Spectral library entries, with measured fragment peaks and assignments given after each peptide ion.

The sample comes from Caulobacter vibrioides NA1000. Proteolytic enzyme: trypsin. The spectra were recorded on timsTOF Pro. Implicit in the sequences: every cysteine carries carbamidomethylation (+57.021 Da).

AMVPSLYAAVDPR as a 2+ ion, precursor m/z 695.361
203.087;4 b2
255.144;5 y2-NH3
272.169;52 y2
277.149;4
281.168;4
299.176;5
304.146;4
315.197;5
351.202;4
369.209;4
370.219;4
372.196;3
373.199;3
387.201;4 y3
395.250;4
434.242;7
453.250;4
462.234;7
481.716;5
482.240;4
506.318;3
509.355;4
512.282;4
514.260;7
532.276;3 int(PSLYA)
533.280;19
535.786;13 y10-H2O^2
542.642;4
544.658;3
554.789;6
556.755;13
557.297;6 y5
557.661;8
562.575;4
564.662;6
578.693;4
590.238;5
592.699;4
628.340;21 y6
630.246;5
631.392;4
702.362;5
702.443;4
703.405;3
709.351;4
719.344;4
732.390;4
745.367;3
755.370;3
767.903;5
773.409;8 y7-H2O
791.399;24 y7
791.420;15
817.408;46
904.470;12 b9
904.486;5 y8
916.478;14
991.519;22 y9
992.494;6
998.498;10
1071.655;4
1088.572;100 y10
1178.827;5
1187.639;23 y11
Conf.: almost certain, 99%

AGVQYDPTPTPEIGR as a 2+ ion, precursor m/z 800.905
228.136;2 b3
232.142;2 y2
245.163;1
285.157;1 int(GVQ)
292.130;1 int(QY)
328.199;2 y3-NH3
345.227;2 y3
356.194;14 b4
389.146;2
390.130;1
391.197;1 int(VQY)
403.160;1
407.157;6 int(QYD)
463.279;2
474.234;4
474.263;1 y4
491.262;6 a5
502.230;2 b5-NH3
506.225;3 int(VQYD)
518.186;1
519.256;15 b5
535.216;1
563.245;1
571.319;20 y5
588.230;1
588.277;1
605.251;1
606.288;2 a6
616.265;4
634.282;49 b6
672.368;2 y6
731.342;1 b7
736.376;1
769.419;30 y7
804.385;1 a8
814.371;3 b8-H2O
832.381;7 b8
870.468;4 y8
923.491;1
949.509;2 y9-H2O
967.519;71 y9
1012.473;2 b10-H2O
1030.484;6 b10
1081.540;2
1082.547;26 y10
1245.611;15 y11
1256.581;1 b12
1338.629;1
1355.658;7 y12-H2O
1369.667;2 b13
1373.668;17 y12
1471.736;4
1529.758;1 y14
1582.779;11
1600.796;100 p
1600.867;2
Conf.: almost certain, 99%

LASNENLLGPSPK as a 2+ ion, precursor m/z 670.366
273.120;4 int(ASN)
314.101;3
314.169;4 y3-NH3
339.163;5
339.171;2
368.185;2
368.197;4 b4-H2O
399.209;2
402.166;3
428.250;15 y4
445.161;3
445.211;3
470.223;3
485.272;58 y5
493.262;3
498.221;4 b5-NH3
515.248;9 b5
517.210;3
543.198;2
550.756;3
558.252;7
561.314;4
595.226;3
598.354;31 y6
605.307;3 y12-NH3^2
605.323;3
612.253;5 b6-NH3
612.275;4
613.819;11 y12^2
613.837;5
614.322;11 y12^2 iso1
618.811;5
629.285;4 b6
639.341;4
639.799;11
652.849;4
653.340;6
654.304;3
661.356;6 p-H2O^2
662.304;3
662.334;3
680.323;3
711.318;3
711.436;9 y7
717.376;5
725.336;4
725.355;11 b7-NH3
742.377;8 b7
767.389;3
825.486;38 y8
837.452;2 b8-H2O
839.431;4
856.453;5
954.523;21 y9
1068.571;16 y10
1137.585;16 y11-H2O
1139.618;3
1155.599;44 y11
1156.617;13
1226.653;6 y12
1238.629;3
1322.705;43
1339.719;100 p
1341.622;36
Conf.: almost certain, 99%